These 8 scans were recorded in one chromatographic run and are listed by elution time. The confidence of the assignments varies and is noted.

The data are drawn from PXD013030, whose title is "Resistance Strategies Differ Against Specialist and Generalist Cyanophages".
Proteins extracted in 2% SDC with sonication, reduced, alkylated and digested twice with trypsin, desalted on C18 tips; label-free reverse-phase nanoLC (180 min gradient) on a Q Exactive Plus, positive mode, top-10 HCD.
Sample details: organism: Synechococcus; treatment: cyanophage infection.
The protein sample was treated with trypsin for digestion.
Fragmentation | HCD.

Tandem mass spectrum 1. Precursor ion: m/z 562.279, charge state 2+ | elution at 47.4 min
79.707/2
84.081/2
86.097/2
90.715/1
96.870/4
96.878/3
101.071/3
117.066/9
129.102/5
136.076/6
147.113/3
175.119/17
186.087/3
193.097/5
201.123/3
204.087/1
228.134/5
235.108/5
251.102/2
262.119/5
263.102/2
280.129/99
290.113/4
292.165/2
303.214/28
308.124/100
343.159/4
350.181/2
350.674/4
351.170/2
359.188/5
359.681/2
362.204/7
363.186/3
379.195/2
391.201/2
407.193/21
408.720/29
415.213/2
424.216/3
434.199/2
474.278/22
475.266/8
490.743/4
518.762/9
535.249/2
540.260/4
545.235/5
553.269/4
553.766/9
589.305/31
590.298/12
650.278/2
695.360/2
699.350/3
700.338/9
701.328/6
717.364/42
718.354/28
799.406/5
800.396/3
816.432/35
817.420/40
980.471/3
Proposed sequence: [Carbamidomethyl]-SYVQDGNKR
Conf.: possible
Lower-ranked matches: none found
Peak labels:
| m/z | ion |
|---|---|
| 308.124 | b2 |
| 280.129 | a2 |
| 717.364 | y6 |
| 816.432 | y7 |
| 589.305 | y5 |
| 408.720 | y7 2+ |
| 303.214 | y2 |
| 474.278 | y4 |
| 407.193 | b3 |
| 175.119 | y1 |
| 553.766 | parent-NH3 2+ |
| 700.338 | y6-NH3 |
| 117.066 | a1 |
| 136.076 | imm Y |
| 228.134 | int(VQ) |
| 359.188 | y6 2+ |
| 799.406 | y7-NH3 |
| 553.269 | parent-H2O 2+ |
| 290.113 | b2-H2O |
| 350.674 | y6-NH3 2+ |
| 343.159 | int(VQD) |
| 101.071 | imm Q |
| 699.350 | y6-H2O |
| 391.201 | int(YVQ) |
| 84.081 | imm K-NH3 |
| 350.181 | y6-H2O 2+ |
| 650.278 | b5 |
| 379.195 | a3 |
| 535.249 | b4 |

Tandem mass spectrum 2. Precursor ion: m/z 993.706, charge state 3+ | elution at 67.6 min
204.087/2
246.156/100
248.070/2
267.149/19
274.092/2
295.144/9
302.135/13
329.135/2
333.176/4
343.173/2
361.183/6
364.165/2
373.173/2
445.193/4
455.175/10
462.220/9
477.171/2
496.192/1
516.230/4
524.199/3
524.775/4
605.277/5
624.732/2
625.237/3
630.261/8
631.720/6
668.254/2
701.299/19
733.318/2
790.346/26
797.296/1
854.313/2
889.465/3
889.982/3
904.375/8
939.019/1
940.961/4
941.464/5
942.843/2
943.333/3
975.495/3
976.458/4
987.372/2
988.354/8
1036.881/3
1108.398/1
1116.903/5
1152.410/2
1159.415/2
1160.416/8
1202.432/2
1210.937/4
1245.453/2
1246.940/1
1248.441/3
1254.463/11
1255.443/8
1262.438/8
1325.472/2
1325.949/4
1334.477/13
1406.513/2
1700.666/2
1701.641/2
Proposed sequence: FFC[Carbamidomethyl]STSC[Carbamidomethyl]STGHANNEQC[Carbamidomethyl]HGEGSC[Carbamidomethyl]GC[Carbamidomethyl]K
Conf.: possible
Lower-ranked matches: none found
Peak labels:
| m/z | ion |
|---|---|
| 267.149 | a2 |
| 1334.477 | y24-NH3 2+ |
| 1254.463 | b11-H2O |
| 455.175 | b3 |
| 295.144 | b2 |
| 1160.416 | y21-NH3 2+ |
| 1262.438 | y11-NH3 |
| 631.720 | y11-NH3 2+ |
| 1116.903 | y20-NH3 2+ |
| 1210.937 | y22-NH3 2+ |
| 1036.881 | y19-NH3 2+ |
| 625.237 | b5-H2O |
| 524.199 | y4 |
| 668.254 | y6 |
| 942.843 | y17-NH3 2+ |
| 364.165 | y3 |
| 854.313 | y8 |
| 1700.666 | b15 |
| 496.192 | y9 2+ |
| 797.296 | y7 |

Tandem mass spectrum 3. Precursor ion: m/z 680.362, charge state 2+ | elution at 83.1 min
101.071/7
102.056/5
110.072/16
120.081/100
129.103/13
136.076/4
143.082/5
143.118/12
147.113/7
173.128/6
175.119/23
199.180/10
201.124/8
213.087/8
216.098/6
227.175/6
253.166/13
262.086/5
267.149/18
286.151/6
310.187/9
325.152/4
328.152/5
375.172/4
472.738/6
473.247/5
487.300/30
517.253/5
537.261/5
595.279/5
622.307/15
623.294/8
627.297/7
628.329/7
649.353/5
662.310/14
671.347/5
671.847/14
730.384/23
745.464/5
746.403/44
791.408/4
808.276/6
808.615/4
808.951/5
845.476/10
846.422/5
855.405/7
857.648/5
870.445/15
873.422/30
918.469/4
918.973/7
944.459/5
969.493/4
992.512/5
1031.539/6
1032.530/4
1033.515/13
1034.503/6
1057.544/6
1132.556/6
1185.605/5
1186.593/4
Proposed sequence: [Carbamidomethyl]-LRYPGNDAIQR
Conf.: possible
Lower-ranked matches: none found
Peak labels:
| m/z | ion |
|---|---|
| 873.422 | b7 |
| 487.300 | y4 |
| 175.119 | y1 |
| 870.445 | y8 |
| 671.847 | parent-NH3 2+ |
| 1033.515 | y9 |
| 143.118 | a1 |
| 310.187 | b2-NH3 |
| 855.405 | b7-H2O |
| 101.071 | imm Q |
| 1057.544 | b9 |
| 286.151 | y2-NH3 |
| 472.738 | b8 2+ |
| 1185.605 | b10 |
| 517.253 | y9 2+ |
| 473.247 | b3-NH3 |
| 944.459 | b8 |
| 136.076 | imm Y |

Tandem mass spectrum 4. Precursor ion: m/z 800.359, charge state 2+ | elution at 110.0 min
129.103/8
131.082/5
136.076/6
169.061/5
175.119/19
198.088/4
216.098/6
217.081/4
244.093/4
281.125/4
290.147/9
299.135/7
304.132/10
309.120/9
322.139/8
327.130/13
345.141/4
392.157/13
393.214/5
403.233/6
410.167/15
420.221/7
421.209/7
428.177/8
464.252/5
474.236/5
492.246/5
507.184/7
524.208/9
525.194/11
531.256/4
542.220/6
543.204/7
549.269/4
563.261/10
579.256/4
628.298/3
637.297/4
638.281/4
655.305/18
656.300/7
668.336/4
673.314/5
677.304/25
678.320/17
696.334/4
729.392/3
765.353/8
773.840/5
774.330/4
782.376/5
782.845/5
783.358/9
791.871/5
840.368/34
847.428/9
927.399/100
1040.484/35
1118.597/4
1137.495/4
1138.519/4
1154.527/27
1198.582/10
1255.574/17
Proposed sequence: EGGTTNLSYNC[Carbamidomethyl]LDR
Conf.: confident
Lower-ranked matches: none found
PTMs: carbamidomethylation on C11 | Backbone bonds with an ion: 11 of 13 | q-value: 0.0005
Peak labels:
| m/z | ion |
|---|---|
| 927.399 | y7 |
| 1040.484 | y8 |
| 840.368 | y6 |
| 1154.527 | y9 |
| 677.304 | y5 |
| 175.119 | y1 |
| 655.305 | b7-H2O |
| 1255.574 | y10 |
| 327.130 | b4-H2O |
| 563.261 | y4 |
| 290.147 | y2 |
| 428.177 | b5-H2O |
| 543.204 | b6-NH3 |
| 542.220 | b6-H2O |
| 216.098 | a3 |
| 403.233 | y3 |
| 136.076 | imm Y |
| 673.314 | b7 |
| 169.061 | b2-H2O |
| 1137.495 | y9-NH3 |
| 244.093 | b3 |
| 345.141 | b4 |

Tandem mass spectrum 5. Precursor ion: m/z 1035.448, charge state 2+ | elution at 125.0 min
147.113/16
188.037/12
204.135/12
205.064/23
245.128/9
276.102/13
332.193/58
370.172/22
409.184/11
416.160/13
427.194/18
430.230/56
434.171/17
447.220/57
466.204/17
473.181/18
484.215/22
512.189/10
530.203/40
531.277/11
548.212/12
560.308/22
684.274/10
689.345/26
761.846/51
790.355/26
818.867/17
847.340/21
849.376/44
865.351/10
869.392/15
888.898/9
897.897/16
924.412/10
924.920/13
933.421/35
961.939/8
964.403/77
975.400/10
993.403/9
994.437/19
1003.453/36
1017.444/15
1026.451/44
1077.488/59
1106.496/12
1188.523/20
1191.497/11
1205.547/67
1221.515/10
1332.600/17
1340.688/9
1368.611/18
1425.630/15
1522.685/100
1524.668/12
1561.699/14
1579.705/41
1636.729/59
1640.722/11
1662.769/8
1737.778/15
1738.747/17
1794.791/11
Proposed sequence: GM[Oxidation]AGTGGPGYQIDC[Carbamidomethyl]EIN[Deamidated]GQK
Conf.: confident
Lower-ranked matches: none found
PTMs: oxidation on M2, carbamidomethylation on C14 and deamidation on N17 | Backbone bonds with an ion: 17 of 19 | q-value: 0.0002
Peak labels:
| m/z | ion |
|---|---|
| 1522.685 | y13 |
| 964.403 | y8 |
| 1205.547 | y10 |
| 1077.488 | y9 |
| 1636.729 | y15 |
| 332.193 | y3 |
| 447.220 | y4 |
| 761.846 | y13 2+ |
| 849.376 | y7 |
| 1026.451 | parent-H2O 2+ |
| 1579.705 | y14 |
| 530.203 | b7-H2O |
| 1003.453 | parent-CH4SO 2+ |
| 933.421 | y18 2+ |
| 689.345 | y6 |
| 790.355 | y14 2+ |
| 205.064 | b2 |
| 560.308 | y5 |
| 484.215 | b7-CH4SO |
| 370.172 | b5-CH4SO |
| 847.340 | b10-H2O |
| 1188.523 | y10-NH3 |
| 473.181 | b6-H2O |
| 427.194 | b6-CH4SO |
| 1368.611 | y11 |
| 434.171 | b5 |
| 818.867 | y15 2+ |
| 897.897 | y17 2+ |
| 147.113 | y1 |
| 1737.778 | y16 |
| 869.392 | y16 2+ |
| 1425.630 | y12 |
| 1561.699 | y14-H2O |
| 276.102 | b3 |
| 416.160 | b5-H2O |
| 924.920 | y18-H2O 2+ M+1 |
| 1106.496 | b12 |
| 548.212 | b7 |
| 1794.791 | y17 |
| 924.412 | y18-H2O 2+ |
| 865.351 | b10 |
| 684.274 | b9-H2O |
| 1221.515 | b13 |
| 975.400 | b11-H2O |
| 993.403 | b11 |
| 888.898 | y17-H2O 2+ |

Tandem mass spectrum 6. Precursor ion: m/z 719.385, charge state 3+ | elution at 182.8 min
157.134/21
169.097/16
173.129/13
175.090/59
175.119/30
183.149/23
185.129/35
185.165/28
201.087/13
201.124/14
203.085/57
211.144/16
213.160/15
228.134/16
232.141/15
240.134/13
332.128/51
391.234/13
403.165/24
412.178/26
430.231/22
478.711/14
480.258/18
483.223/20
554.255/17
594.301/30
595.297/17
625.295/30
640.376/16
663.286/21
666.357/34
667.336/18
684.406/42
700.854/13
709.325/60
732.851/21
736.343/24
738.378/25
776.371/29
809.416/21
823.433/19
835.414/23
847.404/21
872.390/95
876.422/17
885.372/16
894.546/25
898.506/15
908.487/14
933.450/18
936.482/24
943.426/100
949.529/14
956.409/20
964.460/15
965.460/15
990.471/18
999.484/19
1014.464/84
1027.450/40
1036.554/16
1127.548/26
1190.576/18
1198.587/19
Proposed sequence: LAVPGDSVLIGSNAGMTIHFR at M+1
Conf.: unlikely
Lower-ranked matches: none found
Peak labels:
| m/z | ion |
|---|---|
| 185.129 | b2 |
| 175.119 | y1 |
| 936.482 | y18 2+ |
| 157.134 | a2 |
| 1190.576 | y11 |
| 908.487 | b19-H2O 2+ |

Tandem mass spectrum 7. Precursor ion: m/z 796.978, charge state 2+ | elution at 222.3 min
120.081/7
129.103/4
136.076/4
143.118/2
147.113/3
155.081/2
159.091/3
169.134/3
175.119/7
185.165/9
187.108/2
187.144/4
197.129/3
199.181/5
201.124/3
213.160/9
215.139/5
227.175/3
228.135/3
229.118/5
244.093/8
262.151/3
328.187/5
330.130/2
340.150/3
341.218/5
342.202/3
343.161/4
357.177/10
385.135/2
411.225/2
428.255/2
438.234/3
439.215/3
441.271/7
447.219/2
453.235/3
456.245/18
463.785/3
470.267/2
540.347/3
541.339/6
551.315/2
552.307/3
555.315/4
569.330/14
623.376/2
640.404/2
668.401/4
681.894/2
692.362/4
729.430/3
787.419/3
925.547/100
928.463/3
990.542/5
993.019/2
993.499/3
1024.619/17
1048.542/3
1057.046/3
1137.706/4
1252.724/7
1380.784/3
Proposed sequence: LVQDLVPVLEQIAR
Conf.: probable
Lower-ranked matches: none found
PTMs: none | Backbone bonds with an ion: 7 of 13 | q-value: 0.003
Peak labels:
| m/z | ion |
|---|---|
| 925.547 | y8 |
| 456.245 | b4 |
| 1024.619 | y9 |
| 569.330 | b5 |
| 357.177 | int(QDL) |
| 185.165 | a2 |
| 213.160 | b2 |
| 244.093 | int(QD) |
| 1252.724 | y11 |
| 175.119 | y1 |
| 541.339 | a5 |
| 229.118 | int(DL) |
| 341.218 | b3 |
| 328.187 | int(DLV) |
| 668.401 | b6 |
| 343.161 | int(VQD) |
| 1137.706 | y10 |
| 439.215 | b4-NH3 |
| 552.307 | b5-NH3 |
| 228.135 | int(VQ) |
| 201.124 | int(DL-CO) |
| 1380.784 | y12 |
| 438.234 | b4-H2O |
| 169.134 | int(VP-CO) |
| 342.202 | int(VLE) |
| 729.430 | y6 |
| 197.129 | int(VP) |
| 681.894 | y12-H2O 2+ |
| 640.404 | a6 |
| 551.315 | b5-H2O |

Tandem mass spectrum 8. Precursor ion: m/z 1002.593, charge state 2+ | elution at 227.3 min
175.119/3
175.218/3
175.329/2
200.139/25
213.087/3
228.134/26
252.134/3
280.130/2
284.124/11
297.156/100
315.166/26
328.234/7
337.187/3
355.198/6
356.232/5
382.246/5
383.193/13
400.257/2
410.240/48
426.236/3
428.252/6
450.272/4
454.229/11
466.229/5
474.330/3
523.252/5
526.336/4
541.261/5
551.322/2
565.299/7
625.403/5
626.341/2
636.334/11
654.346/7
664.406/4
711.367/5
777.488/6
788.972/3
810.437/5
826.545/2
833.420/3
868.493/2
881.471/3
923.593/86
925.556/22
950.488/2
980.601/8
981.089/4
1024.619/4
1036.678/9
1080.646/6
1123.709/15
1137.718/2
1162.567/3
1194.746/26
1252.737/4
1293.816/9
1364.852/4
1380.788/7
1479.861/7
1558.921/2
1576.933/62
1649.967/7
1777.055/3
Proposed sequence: [Carbamidomethyl]-AVSIPDAVASLPPAALTLLK
Conf.: likely
Lower-ranked matches: none found
Peak labels:
| m/z | ion |
|---|---|
| 297.156 | b3-H2O |
| 923.593 | y9 |
| 1576.933 | y16 |
| 410.240 | b4-H2O |
| 315.166 | b3 |
| 1194.746 | y12 |
| 228.134 | b2 |
| 200.139 | a2 |
| 1123.709 | y11 |
| 383.193 | int(PDAV) |
| 454.229 | int(PDAVA) |
| 284.124 | int(PDA) |
| 1036.678 | y10 |
| 1293.816 | y13 |
| 428.252 | b4 |
| 541.261 | int(PDAVAS) |
| 711.367 | b7 |
| 810.437 | b8 |
| 1364.852 | y14 |
| 450.272 | int(PPAAL) |
| 788.972 | y16 2+ |
| 213.087 | int(PD) |
| 881.471 | b9 |
| 337.187 | int(PPAA) |
| 474.330 | y4 |
| 1777.055 | y18 |
| 950.488 | b10-H2O |
| 400.257 | a4 |
| 826.545 | y8 |
| 1558.921 | y16-H2O |
| 551.322 | int(PPAALT) |